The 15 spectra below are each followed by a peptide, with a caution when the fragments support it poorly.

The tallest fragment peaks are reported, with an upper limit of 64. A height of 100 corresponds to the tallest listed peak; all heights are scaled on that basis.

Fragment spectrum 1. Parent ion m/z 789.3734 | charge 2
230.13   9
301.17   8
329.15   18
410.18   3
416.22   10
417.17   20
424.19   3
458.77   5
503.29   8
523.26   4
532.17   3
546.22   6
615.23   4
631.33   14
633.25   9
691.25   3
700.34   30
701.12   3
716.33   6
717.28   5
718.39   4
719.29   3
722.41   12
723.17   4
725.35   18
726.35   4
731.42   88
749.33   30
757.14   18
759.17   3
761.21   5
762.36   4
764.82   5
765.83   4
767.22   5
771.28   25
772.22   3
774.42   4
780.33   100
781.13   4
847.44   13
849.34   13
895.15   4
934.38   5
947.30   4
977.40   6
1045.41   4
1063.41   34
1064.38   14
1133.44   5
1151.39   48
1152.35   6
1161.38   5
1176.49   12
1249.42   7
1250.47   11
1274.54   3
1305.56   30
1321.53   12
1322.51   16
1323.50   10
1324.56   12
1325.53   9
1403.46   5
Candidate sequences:
1. [TMT6plex]-VSSQSFS[Phospho]EIER - 55%
2. [TMT6plex]-VSSQS[Phospho]FSEIER - 45%
Assigned peaks for the leading candidate:
m/z 301.17: a1+
m/z 329.15: b1+
m/z 416.22: b2+
m/z 417.17: y3+
m/z 503.29: b3+
m/z 546.22: y4+
m/z 615.23: y5-H3PO4+
m/z 631.33: b4+
m/z 700.34: b5-H2O+
m/z 780.33: p-H2O++
m/z 847.44: b6-H2O+
m/z 849.34: y7-H3PO4+
m/z 934.38: b7-H3PO4+
m/z 947.30: y7+
m/z 977.40: y8-H3PO4+
m/z 1063.41: b8-H3PO4+
m/z 1133.44: a8+
m/z 1151.39: y10-H3PO4+
m/z 1152.35: y10-H3PO4+ M+1
m/z 1161.38: b8+
m/z 1176.49: b9-H3PO4+
m/z 1249.42: y10+
m/z 1274.54: b9+
m/z 1305.56: b10-H3PO4+
m/z 1403.46: b10+

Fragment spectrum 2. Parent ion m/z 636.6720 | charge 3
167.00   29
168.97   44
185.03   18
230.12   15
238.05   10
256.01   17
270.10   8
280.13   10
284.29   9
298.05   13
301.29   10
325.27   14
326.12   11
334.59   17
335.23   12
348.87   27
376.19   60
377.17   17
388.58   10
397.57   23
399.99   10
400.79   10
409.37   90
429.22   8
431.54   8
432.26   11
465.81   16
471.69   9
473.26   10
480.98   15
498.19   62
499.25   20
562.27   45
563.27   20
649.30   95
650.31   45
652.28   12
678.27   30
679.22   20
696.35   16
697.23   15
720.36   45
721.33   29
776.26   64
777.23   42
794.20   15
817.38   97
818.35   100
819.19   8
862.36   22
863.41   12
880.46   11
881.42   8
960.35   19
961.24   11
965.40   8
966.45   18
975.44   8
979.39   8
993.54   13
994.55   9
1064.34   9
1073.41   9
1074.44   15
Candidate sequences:
1. [TMT6plex]-AQS[Phospho]PTPSLPASWK[TMT6plex] - 98%
Mass error: -0.9 ppm
Backbone bonds with an ion: 9 of 12
Assigned peaks:
m/z 301.29: b1+
m/z 325.27: y3++
m/z 376.19: y1+
m/z 377.17: y1+ M+1
m/z 409.37: y5++
m/z 429.22: b2+
m/z 465.81: y6++
m/z 498.19: b3-H3PO4+
m/z 499.25: b3-H3PO4+ M+1
m/z 562.27: y2+
m/z 563.27: y2+ M+1
m/z 649.30: y3+
m/z 650.31: y3+ M+1
m/z 696.35: b5-H3PO4+
m/z 720.36: y4+
m/z 776.26: b5-H2O+
m/z 794.20: b5+
m/z 817.38: y5+
m/z 960.35: b7-H2O+
m/z 961.24: b7-H2O+ M+1
m/z 993.54: b8-H3PO4+
m/z 994.55: b8-H3PO4+ M+1
m/z 1073.41: b8-H2O+

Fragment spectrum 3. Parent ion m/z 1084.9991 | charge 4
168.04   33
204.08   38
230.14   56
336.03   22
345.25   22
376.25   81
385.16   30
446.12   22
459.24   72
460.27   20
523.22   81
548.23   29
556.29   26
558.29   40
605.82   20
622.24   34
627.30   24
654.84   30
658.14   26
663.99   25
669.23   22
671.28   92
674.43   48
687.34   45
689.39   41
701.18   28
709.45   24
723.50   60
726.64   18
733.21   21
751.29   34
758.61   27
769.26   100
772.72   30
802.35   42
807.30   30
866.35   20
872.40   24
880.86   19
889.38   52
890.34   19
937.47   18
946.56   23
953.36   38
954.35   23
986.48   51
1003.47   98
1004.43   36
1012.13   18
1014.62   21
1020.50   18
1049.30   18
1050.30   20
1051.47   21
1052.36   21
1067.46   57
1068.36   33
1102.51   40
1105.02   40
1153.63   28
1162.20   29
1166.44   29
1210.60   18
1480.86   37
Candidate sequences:
1. [TMT6plex]-RTSDPS[Phospho]AAVNHVSSTTSLGENYEDDDLVNSDEVM[Oxidation]K[TMT6plex] - 40%
2. [TMT6plex]-RTS[Phospho]DPSAAVNHVSSTTSLGENYEDDDLVNSDEVM[Oxidation]K[TMT6plex] - 30%
3. [TMT6plex]-RT[Phospho]SDPSAAVNHVSSTTSLGENYEDDDLVNSDEVM[Oxidation]K[TMT6plex] - 25%
Assigned peaks for the leading candidate:
m/z 345.25: b4++
m/z 376.25: y1+
m/z 459.24: a2+
m/z 523.22: y2+
m/z 548.23: b8++
m/z 556.29: b3-H2O+
m/z 605.82: b10-H3PO4++
m/z 622.24: y3+
m/z 654.84: b10++
m/z 671.28: b4-H2O+
m/z 674.43: b11-H3PO4++
m/z 689.39: b4+
m/z 723.50: b11++
m/z 726.64: b19+++
m/z 751.29: y4+
m/z 772.72: b12++
m/z 866.35: y5+
m/z 953.36: y6+ or b6+
m/z 1012.13: b18-H3PO4++
m/z 1067.46: y7+
m/z 1068.36: y7+ M+1
m/z 1105.02: b20-H3PO4++
m/z 1162.20: b21-H3PO4++
m/z 1166.44: y8+
m/z 1210.60: b10-H3PO4+
m/z 1480.86: b26-H3PO4++

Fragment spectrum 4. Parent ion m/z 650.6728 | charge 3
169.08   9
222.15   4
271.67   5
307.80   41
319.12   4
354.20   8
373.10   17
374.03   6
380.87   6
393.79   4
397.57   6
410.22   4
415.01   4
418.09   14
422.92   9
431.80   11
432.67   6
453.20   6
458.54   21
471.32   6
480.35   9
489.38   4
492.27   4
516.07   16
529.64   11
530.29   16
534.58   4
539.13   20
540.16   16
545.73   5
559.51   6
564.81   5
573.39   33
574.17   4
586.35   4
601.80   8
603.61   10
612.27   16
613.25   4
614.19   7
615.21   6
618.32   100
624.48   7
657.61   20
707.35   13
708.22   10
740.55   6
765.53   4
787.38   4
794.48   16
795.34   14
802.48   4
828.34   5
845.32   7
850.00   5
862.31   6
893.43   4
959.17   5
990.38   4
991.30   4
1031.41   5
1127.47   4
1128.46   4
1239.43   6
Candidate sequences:
1. [TMT6plex]-RIDFTPVSPAPS[Phospho]PTR - 95%
Mass error: -0.5 ppm
Backbone bonds with an ion: 7 of 14
Assigned peaks:
m/z 307.80: b3++
m/z 319.12: y5++
m/z 354.20: y7-H3PO4++
m/z 373.10: y3+
m/z 374.03: y3+ M+1
m/z 397.57: y8-H3PO4++
m/z 422.92: b5-H2O++
m/z 431.80: b5++
m/z 471.32: a2+
m/z 480.35: b6++
m/z 530.29: b7++
m/z 539.13: y5-H3PO4+
m/z 573.39: b8++
m/z 614.19: b3+
m/z 618.32: p-H3PO4+++
m/z 657.61: b10++
m/z 707.35: y7-H3PO4+
m/z 740.55: b12-H3PO4++
m/z 794.48: y8-H3PO4+
m/z 845.32: b5-NH3+
m/z 862.31: b5+
m/z 893.43: y9-H3PO4+
m/z 990.38: y10-H3PO4+

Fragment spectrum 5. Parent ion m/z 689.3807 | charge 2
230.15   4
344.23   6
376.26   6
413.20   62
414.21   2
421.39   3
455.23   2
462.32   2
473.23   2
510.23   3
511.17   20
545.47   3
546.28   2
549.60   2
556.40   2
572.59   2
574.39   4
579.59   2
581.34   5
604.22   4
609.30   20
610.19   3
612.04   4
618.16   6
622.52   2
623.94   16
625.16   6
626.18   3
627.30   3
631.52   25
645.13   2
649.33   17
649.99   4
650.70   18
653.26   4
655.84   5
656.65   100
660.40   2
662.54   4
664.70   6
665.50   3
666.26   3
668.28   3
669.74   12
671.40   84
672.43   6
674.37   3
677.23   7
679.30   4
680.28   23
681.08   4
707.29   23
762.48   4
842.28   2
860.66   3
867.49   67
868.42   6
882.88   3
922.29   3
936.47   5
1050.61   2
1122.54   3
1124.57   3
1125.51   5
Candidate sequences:
1. [TMT6plex]-NS[Phospho]PVPPTK[TMT6plex] - 99%
Mass error: -0.2 ppm
Backbone bonds with an ion: 5 of 7
Assigned peaks:
m/z 344.23: b1+
m/z 376.26: y1+
m/z 413.20: b2-H3PO4+
m/z 414.21: b2-H3PO4+ M+1
m/z 510.23: b3-H3PO4+
m/z 511.17: b2+
m/z 556.40: y3-H2O+
m/z 574.39: y3+
m/z 609.30: b4-H3PO4+
m/z 610.19: b4-H3PO4+ M+1
m/z 671.40: y4+
m/z 672.43: y4+ M+1
m/z 679.30: a4+
m/z 680.28: p-H2O++
m/z 707.29: b4+
m/z 867.49: y6+
m/z 868.42: y6+ M+1
m/z 936.47: y7-H3PO4+

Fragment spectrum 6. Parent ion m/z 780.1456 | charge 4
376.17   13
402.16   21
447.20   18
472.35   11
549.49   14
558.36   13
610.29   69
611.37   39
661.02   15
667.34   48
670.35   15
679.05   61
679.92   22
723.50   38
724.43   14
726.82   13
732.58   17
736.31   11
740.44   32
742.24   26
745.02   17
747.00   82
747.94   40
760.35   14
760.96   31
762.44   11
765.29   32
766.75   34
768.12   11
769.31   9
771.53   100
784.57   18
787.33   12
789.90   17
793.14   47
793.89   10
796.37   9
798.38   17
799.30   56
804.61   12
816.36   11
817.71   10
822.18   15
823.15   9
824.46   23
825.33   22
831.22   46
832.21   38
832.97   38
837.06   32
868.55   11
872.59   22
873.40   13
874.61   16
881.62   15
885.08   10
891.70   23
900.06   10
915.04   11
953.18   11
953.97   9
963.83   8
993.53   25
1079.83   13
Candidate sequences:
1. [TMT6plex]-TS[Phospho]SESIYSRPGSSIPGSPGHTIYAK[TMT6plex] - 25%
2. [TMT6plex]-TSS[Phospho]ESIYSRPGSSIPGSPGHTIYAK[TMT6plex] - 25%
3. [TMT6plex]-TSSES[Phospho]IYSRPGSSIPGSPGHTIYAK[TMT6plex] - 20%
4. [TMT6plex]-TSSESIYS[Phospho]RPGSSIPGSPGHTIYAK[TMT6plex] - 10%
Assigned peaks for the leading candidate:
m/z 376.17: y1+
m/z 447.20: y2+
m/z 610.29: y3+
m/z 679.05: y11++
m/z 723.50: y4+
m/z 724.43: y4+ M+1
m/z 732.58: b12-H3PO4++
m/z 799.30: b21+++
m/z 824.46: y5+
m/z 837.06: b22+++
m/z 881.62: b14++
m/z 953.18: b17-H3PO4++

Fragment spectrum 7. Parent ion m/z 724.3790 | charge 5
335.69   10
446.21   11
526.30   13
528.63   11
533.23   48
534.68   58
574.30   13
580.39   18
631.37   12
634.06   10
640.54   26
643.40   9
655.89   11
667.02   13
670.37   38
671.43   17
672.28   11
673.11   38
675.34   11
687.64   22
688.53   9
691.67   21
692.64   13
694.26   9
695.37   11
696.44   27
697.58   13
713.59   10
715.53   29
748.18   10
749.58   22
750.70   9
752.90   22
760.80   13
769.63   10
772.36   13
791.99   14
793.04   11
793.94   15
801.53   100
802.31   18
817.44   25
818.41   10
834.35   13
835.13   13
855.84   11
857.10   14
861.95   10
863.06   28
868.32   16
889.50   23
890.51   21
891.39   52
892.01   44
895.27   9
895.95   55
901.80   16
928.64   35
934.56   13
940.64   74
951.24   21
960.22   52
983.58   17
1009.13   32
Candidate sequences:
1. [TMT6plex]-LNSVQS[Phospho]SERPLFLVHPIEGSTTVFHSLASR - 40%
2. [TMT6plex]-LNS[Phospho]VQSSERPLFLVHPIEGSTTVFHSLASR - 35%
3. [TMT6plex]-LNSVQSS[Phospho]ERPLFLVHPIEGSTTVFHSLASR - 25%
Assigned peaks for the leading candidate:
m/z 446.21: y4+
m/z 526.30: b3-H2O+
m/z 533.23: y5+
m/z 534.68: y15+++
m/z 643.40: b4+
m/z 670.37: y6+
m/z 671.43: y6+ M+1
m/z 673.11: b15+++ or b16-H3PO4+++
m/z 801.53: y15++
m/z 817.44: y7+
m/z 818.41: y7+ M+1
m/z 834.35: b20+++ or b12++
m/z 892.01: b14-H3PO4++
m/z 940.64: b14++
m/z 960.22: b15-H3PO4++
m/z 1009.13: b15++

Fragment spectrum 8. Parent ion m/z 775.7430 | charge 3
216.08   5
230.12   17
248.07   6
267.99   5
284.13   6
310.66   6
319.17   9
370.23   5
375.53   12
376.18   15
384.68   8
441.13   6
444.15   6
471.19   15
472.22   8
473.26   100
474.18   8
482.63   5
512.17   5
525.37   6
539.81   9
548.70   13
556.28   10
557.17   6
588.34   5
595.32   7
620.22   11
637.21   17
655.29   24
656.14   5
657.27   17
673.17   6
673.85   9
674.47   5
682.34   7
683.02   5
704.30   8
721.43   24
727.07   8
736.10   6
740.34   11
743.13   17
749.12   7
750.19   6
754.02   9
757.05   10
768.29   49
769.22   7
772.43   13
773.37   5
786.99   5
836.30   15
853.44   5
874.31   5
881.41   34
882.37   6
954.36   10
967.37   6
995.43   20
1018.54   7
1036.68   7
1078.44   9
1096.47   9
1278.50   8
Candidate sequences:
1. [TMT6plex]-GPSPSLLNTIS[Phospho]LDTM[Oxidation]PK[TMT6plex] - 80%
2. [TMT6plex]-GPSPSLLNT[Phospho]ISLDTM[Oxidation]PK[TMT6plex] - 15%
Assigned peaks for the leading candidate:
m/z 310.66: y3++
m/z 376.18: y1+
m/z 471.19: b3+
m/z 473.26: y2+
m/z 474.18: y2+ M+1
m/z 539.81: b9-H2O++
m/z 548.70: b9++
m/z 620.22: y3+
m/z 637.21: b5-H2O+
m/z 655.29: b5+
m/z 656.14: b5+ M+1
m/z 657.27: y9-NH3++ or y9-H2O++
m/z 673.85: y10-H3PO4++
m/z 704.30: y4-NH3+
m/z 721.43: y4+
m/z 740.34: a6+
m/z 743.13: p-H3PO4+++
m/z 754.02: b13-H3PO4++
m/z 768.29: b6+
m/z 769.22: b6+ M+1
m/z 786.99: y12-H3PO4++
m/z 836.30: y5+
m/z 881.41: b7+
m/z 882.37: b7+ M+1
m/z 995.43: b8+
m/z 1018.54: y7-H3PO4+
m/z 1078.44: b9-H2O+
m/z 1096.47: b9+

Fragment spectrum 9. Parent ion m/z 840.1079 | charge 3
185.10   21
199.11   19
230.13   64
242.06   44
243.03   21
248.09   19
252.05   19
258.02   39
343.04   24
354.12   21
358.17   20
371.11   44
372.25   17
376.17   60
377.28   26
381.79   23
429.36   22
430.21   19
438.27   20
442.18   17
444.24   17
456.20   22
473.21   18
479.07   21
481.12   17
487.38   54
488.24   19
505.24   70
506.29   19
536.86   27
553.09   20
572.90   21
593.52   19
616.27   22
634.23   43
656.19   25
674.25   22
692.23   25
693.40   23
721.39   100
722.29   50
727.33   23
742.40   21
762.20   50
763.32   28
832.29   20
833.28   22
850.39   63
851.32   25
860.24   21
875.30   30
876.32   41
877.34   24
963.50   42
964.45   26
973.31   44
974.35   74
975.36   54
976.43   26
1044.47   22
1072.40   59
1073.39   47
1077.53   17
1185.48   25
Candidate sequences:
1. [TMT6plex]-QS[Phospho]TSFLVLQEILESEEK[TMT6plex] - 40%
2. [TMT6plex]-QST[Phospho]SFLVLQEILESEEK[TMT6plex] - 30%
3. [TMT6plex]-QSTS[Phospho]FLVLQEILESEEK[TMT6plex] - 25%
Assigned peaks for the leading candidate:
m/z 358.17: b1+
m/z 376.17: y1+
m/z 505.24: y2+
m/z 506.29: y2+ M+1
m/z 593.52: b8++
m/z 616.27: y3-H2O+
m/z 634.23: y3+
m/z 721.39: y4+
m/z 722.29: y4+ M+1
m/z 832.29: a5+ or y5-H2O+
m/z 850.39: y5+
m/z 851.32: y5+ M+1
m/z 860.24: b5+
m/z 963.50: y6+
m/z 964.45: y6+ M+1
m/z 973.31: b6+
m/z 1044.47: a7+
m/z 1072.40: b7+ or b16++
m/z 1185.48: b8+

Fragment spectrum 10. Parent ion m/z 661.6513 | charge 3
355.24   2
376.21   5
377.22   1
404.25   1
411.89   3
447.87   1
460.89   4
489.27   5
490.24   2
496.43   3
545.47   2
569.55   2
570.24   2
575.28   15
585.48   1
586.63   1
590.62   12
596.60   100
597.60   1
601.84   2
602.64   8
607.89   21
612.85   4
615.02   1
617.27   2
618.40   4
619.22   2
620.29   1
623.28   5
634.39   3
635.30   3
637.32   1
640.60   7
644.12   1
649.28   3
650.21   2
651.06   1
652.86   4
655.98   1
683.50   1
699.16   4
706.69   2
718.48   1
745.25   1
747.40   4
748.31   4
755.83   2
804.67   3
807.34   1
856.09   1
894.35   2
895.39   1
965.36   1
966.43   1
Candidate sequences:
1. [TMT6plex]-S[Phospho]RQGS[Phospho]LAM[Oxidation]EELK[TMT6plex] - 99%
Mass error: -1.5 ppm
Backbone bonds with an ion: 5 of 11
Assigned peaks:
m/z 376.21: y1+
m/z 377.22: y1+ M+1
m/z 460.89: b6-H3PO4++
m/z 489.27: y2+
m/z 490.24: y2+ M+1
m/z 496.43: b7-H3PO4++
m/z 618.40: y3+
m/z 623.28: y8++
m/z 634.39: b9-H3PO4++
m/z 699.16: b10-H3PO4++
m/z 747.40: y4+

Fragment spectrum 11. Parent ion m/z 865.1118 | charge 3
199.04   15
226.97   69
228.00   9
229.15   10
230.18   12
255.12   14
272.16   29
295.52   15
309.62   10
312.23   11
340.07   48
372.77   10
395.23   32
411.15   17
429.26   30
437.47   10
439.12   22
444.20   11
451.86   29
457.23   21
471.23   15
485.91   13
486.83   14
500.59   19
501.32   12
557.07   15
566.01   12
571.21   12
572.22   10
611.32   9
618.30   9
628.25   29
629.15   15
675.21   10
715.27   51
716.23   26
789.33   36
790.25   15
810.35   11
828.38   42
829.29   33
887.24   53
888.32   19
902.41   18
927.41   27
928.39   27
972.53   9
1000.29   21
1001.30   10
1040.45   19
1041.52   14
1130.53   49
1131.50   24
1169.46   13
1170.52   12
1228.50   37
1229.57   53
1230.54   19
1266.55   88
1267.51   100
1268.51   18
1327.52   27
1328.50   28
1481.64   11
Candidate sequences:
1. [TMT6plex]-T[Phospho]ASFGNILDVPEIVISGNGQPR - 65%
2. [TMT6plex]-TAS[Phospho]FGNILDVPEIVISGNGQPR - 30%
Assigned peaks for the leading candidate:
m/z 229.15: y4++
m/z 272.16: y2+
m/z 411.15: b1+
m/z 439.12: y4-H2O+
m/z 457.23: y4+
m/z 471.23: b3-H3PO4+
m/z 571.21: y5+
m/z 618.30: b4-H3PO4+
m/z 628.25: y6+
m/z 629.15: y6+ M+1
m/z 715.27: y7+
m/z 789.33: b6-H3PO4+
m/z 790.25: b6-H3PO4+ M+1
m/z 810.35: y8-H2O+
m/z 828.38: y8+
m/z 887.24: b6+
m/z 888.32: b6+ M+1
m/z 902.41: b7-H3PO4+
m/z 927.41: y9+
m/z 1000.29: b7+
m/z 1001.30: b7+ M+1
m/z 1040.45: y10+
m/z 1041.52: y10+ M+1
m/z 1130.53: b9-H3PO4+
m/z 1131.50: b9-H3PO4+ M+1
m/z 1169.46: y11+
m/z 1170.52: y11+ M+1
m/z 1228.50: b9+
m/z 1229.57: b10-H3PO4+
m/z 1230.54: b10-H3PO4+ M+1
m/z 1266.55: y12+
m/z 1327.52: b10+
m/z 1328.50: b10+ M+1

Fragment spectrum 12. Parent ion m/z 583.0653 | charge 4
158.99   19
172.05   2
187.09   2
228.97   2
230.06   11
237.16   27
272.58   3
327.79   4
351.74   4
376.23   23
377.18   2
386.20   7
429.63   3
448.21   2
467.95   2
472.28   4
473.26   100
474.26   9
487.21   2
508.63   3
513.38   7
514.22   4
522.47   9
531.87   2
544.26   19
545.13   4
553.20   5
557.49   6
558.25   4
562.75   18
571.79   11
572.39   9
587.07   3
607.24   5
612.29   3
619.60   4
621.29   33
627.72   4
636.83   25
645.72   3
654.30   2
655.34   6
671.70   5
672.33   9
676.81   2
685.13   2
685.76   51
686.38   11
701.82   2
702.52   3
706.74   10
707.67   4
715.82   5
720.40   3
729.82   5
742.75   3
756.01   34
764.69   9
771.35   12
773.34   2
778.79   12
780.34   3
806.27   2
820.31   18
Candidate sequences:
1. [TMT6plex]-K[TMT6plex]DS[Phospho]SSVVEWTQAPK[TMT6plex] - 90%
2. [TMT6plex]-K[TMT6plex]DSS[Phospho]SVVEWTQAPK[TMT6plex] - 5%
Mass error: -0.6 ppm
Backbone bonds with an ion: 10 of 13
Assigned peaks for the leading candidate:
m/z 158.99: imm W
m/z 237.16: y2++
m/z 376.23: y1+
m/z 377.18: y1+ M+1
m/z 386.20: b3-H3PO4++
m/z 473.26: y2+
m/z 474.26: y2+ M+1
m/z 522.47: b5++
m/z 544.26: y3+
m/z 545.13: y3+ M+1
m/z 571.79: b6++
m/z 572.39: b7-H3PO4++
m/z 621.29: b7++
m/z 636.83: b8-H3PO4++
m/z 655.34: y4-NH3+
m/z 672.33: y4+
m/z 685.76: b8++
m/z 702.52: b2+
m/z 729.82: b9-H3PO4++
m/z 771.35: b3-H3PO4+
m/z 773.34: y5+
m/z 778.79: b9++
m/z 780.34: b10-H3PO4++
m/z 820.31: b10-H2O++

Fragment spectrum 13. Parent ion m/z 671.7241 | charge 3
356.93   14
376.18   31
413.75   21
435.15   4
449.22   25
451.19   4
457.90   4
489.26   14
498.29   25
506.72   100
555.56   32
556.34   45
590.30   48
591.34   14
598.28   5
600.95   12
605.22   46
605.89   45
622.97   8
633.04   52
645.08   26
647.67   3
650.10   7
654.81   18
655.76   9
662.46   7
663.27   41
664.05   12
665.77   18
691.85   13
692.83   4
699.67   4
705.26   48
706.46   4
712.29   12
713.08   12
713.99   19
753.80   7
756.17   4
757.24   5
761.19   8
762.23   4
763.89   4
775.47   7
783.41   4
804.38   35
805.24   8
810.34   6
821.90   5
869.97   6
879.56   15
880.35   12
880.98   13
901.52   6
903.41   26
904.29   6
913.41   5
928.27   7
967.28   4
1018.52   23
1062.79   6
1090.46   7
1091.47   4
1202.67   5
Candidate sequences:
1. [TMT6plex]-K[TMT6plex]GS[Phospho]LADVVDTLK[TMT6plex] - 99%
Mass error: -1.1 ppm
Backbone bonds with an ion: 8 of 11
Assigned peaks:
m/z 376.18: y1+
m/z 413.75: b4-H3PO4++
m/z 449.22: b5-H3PO4++
m/z 489.26: y2+
m/z 498.29: b5++
m/z 506.72: b6-H3PO4++
m/z 555.56: b6++
m/z 590.30: y3+
m/z 591.34: y3+ M+1
m/z 605.22: b7++
m/z 654.81: b8++
m/z 663.27: b9-H3PO4++
m/z 665.77: p-H2O+++
m/z 705.26: y4+
m/z 712.29: b9++
m/z 713.99: y11++ or b10-H3PO4++
m/z 753.80: b10-H2O++
m/z 783.41: a3+
m/z 804.38: y5+
m/z 805.24: y5+ M+1
m/z 810.34: b11-H2O++
m/z 903.41: y6+
m/z 904.29: y6+ M+1
m/z 1018.52: y7+
m/z 1202.67: y9+

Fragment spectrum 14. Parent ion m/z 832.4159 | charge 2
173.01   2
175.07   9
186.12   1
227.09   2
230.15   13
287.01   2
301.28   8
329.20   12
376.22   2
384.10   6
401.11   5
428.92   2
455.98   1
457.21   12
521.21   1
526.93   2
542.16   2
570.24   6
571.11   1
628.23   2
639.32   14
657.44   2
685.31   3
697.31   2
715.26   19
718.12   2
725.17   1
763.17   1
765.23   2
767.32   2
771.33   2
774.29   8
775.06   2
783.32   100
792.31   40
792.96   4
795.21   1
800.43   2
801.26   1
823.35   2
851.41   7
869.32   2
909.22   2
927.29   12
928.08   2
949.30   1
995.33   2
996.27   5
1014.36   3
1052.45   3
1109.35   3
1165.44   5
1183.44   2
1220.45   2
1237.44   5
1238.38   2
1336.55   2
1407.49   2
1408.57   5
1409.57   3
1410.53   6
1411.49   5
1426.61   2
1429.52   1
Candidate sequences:
1. [TMT6plex]-VQIS[Phospho]PDSGGLPER - 98%
Mass error: -0.5 ppm
Backbone bonds with an ion: 8 of 12
Assigned peaks:
m/z 175.07: y1+
m/z 301.28: a1+
m/z 329.20: b1+
m/z 384.10: y3-NH3+
m/z 401.11: y3+
m/z 457.21: b2+
m/z 570.24: b3+
m/z 571.11: b3+ M+1
m/z 628.23: y6+
m/z 639.32: b4-H3PO4+
m/z 697.31: y7-H2O+
m/z 715.26: y7+
m/z 783.32: p-H3PO4++
m/z 823.35: p-H2O++
m/z 851.41: b6-H3PO4+
m/z 927.29: y9+
m/z 996.27: y10-H3PO4+
m/z 1052.45: b9-H3PO4+
m/z 1109.35: y11-H3PO4+
m/z 1165.44: b10-H3PO4+
m/z 1237.44: y12-H3PO4+
m/z 1238.38: y12-H3PO4+ M+1

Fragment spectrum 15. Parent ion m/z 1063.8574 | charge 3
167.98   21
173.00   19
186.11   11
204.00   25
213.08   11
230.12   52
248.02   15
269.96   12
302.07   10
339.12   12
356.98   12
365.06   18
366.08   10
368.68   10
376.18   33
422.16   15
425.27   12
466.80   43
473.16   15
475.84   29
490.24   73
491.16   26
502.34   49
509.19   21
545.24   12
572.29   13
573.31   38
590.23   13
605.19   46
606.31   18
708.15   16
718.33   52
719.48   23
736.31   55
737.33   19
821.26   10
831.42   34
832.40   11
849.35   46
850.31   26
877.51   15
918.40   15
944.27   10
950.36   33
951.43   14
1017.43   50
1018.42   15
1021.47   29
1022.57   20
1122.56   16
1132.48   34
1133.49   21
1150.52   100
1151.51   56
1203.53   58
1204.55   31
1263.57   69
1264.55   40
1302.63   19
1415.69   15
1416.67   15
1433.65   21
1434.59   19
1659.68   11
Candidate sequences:
1. [TMT6plex]-TGNAYLTAELSTPDGS[Phospho]VADGEILDNK[TMT6plex] - 40%
2. [TMT6plex]-TGNAYLTAELST[Phospho]PDGSVADGEILDNK[TMT6plex] - 40%
3. [TMT6plex]-TGNAYLTAELS[Phospho]TPDGSVADGEILDNK[TMT6plex] - 20%
Assigned peaks for the leading candidate:
m/z 368.68: b5++
m/z 376.18: y1+
m/z 425.27: b6++
m/z 473.16: y2-NH3+
m/z 475.84: b7++
m/z 490.24: y2+
m/z 491.16: y2+ M+1
m/z 502.34: b3+
m/z 509.19: y7++
m/z 545.24: a4+
m/z 573.31: b4+
m/z 605.19: y3+
m/z 606.31: y3+ M+1
m/z 718.33: y4+
m/z 719.48: y4+ M+1
m/z 736.31: b5+
m/z 737.33: b5+ M+1
m/z 821.26: y13++
m/z 831.42: y5+
m/z 849.35: b6+
m/z 850.31: b6+ M+1
m/z 944.27: b16++
m/z 950.36: b7+
m/z 951.43: b7+ M+1
m/z 1017.43: y7+
m/z 1018.42: y7+ M+1
m/z 1021.47: b8+
m/z 1022.57: b8+ M+1
m/z 1122.56: a9+ or y20-H3PO4++
m/z 1132.48: y8+
m/z 1150.52: b9+
m/z 1151.51: b9+ M+1
m/z 1203.53: y9+
m/z 1204.55: y9+ M+1
m/z 1263.57: b10+
m/z 1264.55: b10+ M+1
m/z 1302.63: y10+
m/z 1433.65: b12-H2O+

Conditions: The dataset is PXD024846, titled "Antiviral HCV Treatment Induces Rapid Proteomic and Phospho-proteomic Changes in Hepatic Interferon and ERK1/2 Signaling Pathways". The sample material stems from Homo sapiens. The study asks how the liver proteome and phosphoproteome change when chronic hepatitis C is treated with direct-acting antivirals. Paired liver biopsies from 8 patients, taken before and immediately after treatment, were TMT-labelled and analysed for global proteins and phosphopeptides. The peptides were measured on Orbitrap Fusion. Fragment m/z values are accurate only to about 0.5.